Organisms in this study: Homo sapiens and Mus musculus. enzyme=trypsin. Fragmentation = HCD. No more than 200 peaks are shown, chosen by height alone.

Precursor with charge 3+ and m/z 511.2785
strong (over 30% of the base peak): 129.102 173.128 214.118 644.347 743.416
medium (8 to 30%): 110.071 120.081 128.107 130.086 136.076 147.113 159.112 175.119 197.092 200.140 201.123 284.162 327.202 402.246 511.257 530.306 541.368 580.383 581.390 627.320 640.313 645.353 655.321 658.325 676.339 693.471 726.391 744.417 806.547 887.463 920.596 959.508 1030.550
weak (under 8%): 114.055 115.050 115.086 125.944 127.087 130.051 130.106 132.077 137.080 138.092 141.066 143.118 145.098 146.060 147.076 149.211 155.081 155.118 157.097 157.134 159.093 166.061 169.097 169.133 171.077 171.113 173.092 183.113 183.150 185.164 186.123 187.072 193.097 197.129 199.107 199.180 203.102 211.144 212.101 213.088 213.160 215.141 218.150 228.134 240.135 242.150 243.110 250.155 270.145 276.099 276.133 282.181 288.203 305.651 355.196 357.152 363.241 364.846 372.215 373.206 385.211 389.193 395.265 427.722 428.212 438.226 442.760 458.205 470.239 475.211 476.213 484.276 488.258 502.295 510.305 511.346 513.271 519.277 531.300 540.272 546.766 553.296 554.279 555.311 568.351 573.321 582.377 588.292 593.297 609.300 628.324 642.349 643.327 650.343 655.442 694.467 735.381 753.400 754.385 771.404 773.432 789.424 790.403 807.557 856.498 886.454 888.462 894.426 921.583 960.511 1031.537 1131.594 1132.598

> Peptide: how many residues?
14 residues long.

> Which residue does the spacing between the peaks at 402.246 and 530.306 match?
Here the gap is 128.060, a match for glutamine (Q) with its residue mass of 128.059.

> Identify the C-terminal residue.
Arginine (R).

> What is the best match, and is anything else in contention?
VTSLTACLVNQNLR 0.99

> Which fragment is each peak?
145.098 [internal-TA-CO]; 155.081 [internal-TA-H2O]; 173.092 [internal-TA]; 173.128 [a2]; 175.119 [y1]; 183.113 [b2-H2O]; 185.164 [internal-LV-CO]; 186.123 [internal-VN-CO]; 197.129 [internal-LT-H2O]; 200.140 [internal-NL-CO]; 201.123 [b2]; 213.160 [internal-LV]; 214.118 [internal-VN]; 215.141 [internal-LT]; 228.134 [internal-NL]; 243.110 [internal-NQ]; 270.145 [b3-H2O]; 276.099 [internal-TAC]; 288.203 [y2]; 327.202 [internal-LVN]; 357.152 [internal-NQN]; 372.215 [y6++]; 373.206 [internal-SLTA]; 402.246 [y3]; 470.239 [internal-NQNL]; 484.276 [b5-H2O]; 530.306 [y4]; 555.311 [b6-H2O]; 573.321 [b6]; 627.320 [y5-NH3]; 628.324 [y5-NH3 M+1]; 644.347 [y5]; 645.353 [y5 M+1]; 658.325 [b7-H2O]; 676.339 [b7]; 726.391 [y6-NH3]; 743.416 [y6]; 744.417 [y6 M+1]; 771.404 [b8-H2O]; 789.424 [b8]; 856.498 [y7]; 959.508 [y8]; 960.511 [y8 M+1]; 1030.550 [y9]; 1131.594 [y10]; 1132.598 [y10 M+1]

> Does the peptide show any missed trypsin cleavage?
Zero.

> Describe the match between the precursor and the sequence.
Theoretical m/z 511.2802; mass error -3.4 ppm.

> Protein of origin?
Thy-1 membrane glycoprotein (Thy1, P01831, Mus musculus), residues 22 to 35.